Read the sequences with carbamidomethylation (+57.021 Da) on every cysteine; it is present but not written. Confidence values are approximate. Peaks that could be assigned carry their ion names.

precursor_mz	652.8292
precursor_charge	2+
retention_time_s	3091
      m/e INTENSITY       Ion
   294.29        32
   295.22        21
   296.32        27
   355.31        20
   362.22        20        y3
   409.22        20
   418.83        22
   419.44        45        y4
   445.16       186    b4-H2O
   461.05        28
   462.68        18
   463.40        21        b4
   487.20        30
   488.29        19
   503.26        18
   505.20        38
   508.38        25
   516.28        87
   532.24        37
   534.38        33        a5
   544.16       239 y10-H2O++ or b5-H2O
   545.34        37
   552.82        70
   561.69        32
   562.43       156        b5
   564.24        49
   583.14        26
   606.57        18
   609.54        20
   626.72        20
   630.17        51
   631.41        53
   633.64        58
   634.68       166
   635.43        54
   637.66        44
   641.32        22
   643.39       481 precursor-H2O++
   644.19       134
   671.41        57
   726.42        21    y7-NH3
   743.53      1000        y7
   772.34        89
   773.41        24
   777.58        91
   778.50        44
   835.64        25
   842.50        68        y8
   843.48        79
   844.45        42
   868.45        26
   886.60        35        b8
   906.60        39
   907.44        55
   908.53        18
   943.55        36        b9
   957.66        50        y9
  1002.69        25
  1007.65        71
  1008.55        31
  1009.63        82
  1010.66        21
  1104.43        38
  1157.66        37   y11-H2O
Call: EAFDVPNIGTNK, probability 99%
Modifications: none; Molecular formula: C57H89N15O20; Calculated mass: 1303.6408 Da; Error: +2.3 ppm; Matched intensity: 53%; Protein's organism: Saccharomyces cerevisiae; Measured neutral mass: 1303.644 Da

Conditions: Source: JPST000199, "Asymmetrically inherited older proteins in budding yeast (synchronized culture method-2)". Derived from Saccharomyces cerevisiae. Experimental condition: run type: fraction series; material: daughter cells; time: one synchronized cell cycle from virgin G1 cells; fraction: 2. Cleaved with trypsin. What were the spectra measured on? LTQ Orbitrap. Expect fragment mass errors of up to 0.5 m/z.